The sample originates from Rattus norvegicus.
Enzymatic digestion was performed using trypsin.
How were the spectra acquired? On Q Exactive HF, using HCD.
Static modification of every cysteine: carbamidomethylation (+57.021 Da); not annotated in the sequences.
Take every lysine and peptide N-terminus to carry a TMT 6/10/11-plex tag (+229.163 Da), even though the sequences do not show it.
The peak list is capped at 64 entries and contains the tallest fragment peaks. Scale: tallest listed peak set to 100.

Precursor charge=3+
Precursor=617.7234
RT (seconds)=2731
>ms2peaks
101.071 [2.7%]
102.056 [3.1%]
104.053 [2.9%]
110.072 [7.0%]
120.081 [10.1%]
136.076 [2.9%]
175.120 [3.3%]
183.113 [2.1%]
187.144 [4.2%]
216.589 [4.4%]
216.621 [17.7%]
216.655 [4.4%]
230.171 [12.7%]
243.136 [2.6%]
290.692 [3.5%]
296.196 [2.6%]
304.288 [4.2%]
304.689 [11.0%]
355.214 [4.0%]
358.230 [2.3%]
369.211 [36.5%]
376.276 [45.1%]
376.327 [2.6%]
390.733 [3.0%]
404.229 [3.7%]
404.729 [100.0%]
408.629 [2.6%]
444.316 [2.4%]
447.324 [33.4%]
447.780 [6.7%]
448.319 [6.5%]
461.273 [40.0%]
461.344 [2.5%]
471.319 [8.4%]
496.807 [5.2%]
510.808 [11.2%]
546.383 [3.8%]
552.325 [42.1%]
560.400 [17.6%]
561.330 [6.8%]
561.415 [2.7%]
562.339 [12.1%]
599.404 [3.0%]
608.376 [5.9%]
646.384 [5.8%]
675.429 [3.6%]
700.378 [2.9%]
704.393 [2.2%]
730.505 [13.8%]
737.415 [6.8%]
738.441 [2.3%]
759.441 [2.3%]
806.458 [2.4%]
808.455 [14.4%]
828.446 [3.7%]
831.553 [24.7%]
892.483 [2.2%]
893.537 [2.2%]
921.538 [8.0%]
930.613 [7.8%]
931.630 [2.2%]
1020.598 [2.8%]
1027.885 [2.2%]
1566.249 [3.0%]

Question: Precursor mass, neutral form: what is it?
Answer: 1850.148 Da = 3 × (m/z − 1.00728).

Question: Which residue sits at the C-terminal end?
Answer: Lysine, written K.

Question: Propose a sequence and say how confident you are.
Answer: QLHEAIVTLGLAK (99%)

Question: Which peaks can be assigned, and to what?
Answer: 376.28 -> y(1)+; 560.40 -> y(3)+; 730.51 -> y(5)+; 831.55 -> y(6)+; 930.61 -> y(7)+; 358.23 -> b(1)+; 471.32 -> b(2)+; 608.38 -> b(3)+; 304.69 -> b(3)++; 737.42 -> b(4)+; 369.21 -> b(4)++; 808.46 -> b(5)+; 404.73 -> b(5)++; 921.54 -> b(6)+; 461.27 -> b(6)++; 1020.60 -> b(7)+; 510.81 -> b(7)++; 561.33 -> b(8)++; 646.38 -> b(10)++; 738.44 -> b(12)++; 552.33 -> b(8)-H2O++; 893.54 -> a(6)+; 101.07 -> immonium Q; 102.06 -> immonium E; 110.07 -> immonium H; 230.17 -> cleaved tag

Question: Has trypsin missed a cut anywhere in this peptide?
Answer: The peptide contains none.

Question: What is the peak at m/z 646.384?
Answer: The peak at m/z 646.384 is b(10)++: the first 10 residues (QLHEAIVTLG), charge 2+.

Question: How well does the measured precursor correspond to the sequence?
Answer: The theoretical m/z is 617.7204, which gives an error of +4.8 ppm.

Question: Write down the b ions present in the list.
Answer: b1, b2, b3, b4, b5, b6, b7, b8, b10 and b12.